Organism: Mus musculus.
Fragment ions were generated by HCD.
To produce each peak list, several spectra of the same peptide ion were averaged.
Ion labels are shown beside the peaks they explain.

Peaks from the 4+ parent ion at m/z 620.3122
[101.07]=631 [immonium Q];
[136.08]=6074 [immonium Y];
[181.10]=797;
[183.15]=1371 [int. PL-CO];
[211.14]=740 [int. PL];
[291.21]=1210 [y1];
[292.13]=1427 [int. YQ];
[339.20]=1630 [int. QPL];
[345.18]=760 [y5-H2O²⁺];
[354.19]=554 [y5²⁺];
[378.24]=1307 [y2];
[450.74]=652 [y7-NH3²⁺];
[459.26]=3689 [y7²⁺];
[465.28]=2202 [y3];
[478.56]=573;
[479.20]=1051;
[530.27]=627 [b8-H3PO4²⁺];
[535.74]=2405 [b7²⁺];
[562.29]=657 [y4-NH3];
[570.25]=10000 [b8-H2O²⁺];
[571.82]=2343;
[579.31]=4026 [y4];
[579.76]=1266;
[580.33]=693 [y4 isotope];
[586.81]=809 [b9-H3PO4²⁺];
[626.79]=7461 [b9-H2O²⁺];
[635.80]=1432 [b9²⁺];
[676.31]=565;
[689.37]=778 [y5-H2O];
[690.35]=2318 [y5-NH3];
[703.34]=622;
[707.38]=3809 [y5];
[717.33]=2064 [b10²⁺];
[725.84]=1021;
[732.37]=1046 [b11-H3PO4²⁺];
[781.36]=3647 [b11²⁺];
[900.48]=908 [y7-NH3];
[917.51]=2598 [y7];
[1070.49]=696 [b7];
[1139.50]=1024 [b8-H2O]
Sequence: (itraq4)-RLSSS(ph)EWSLYQPLQNSSK(itraq4)
Conf.: 45%
Not ruled out: (itraq4)-RLSS(ph)SEWSLYQPLQNSSK(itraq4), probability 30%; (itraq4)-RLS(ph)SSEWSLYQPLQNSSK(itraq4), probability 20%
Protein's organism: Mus musculus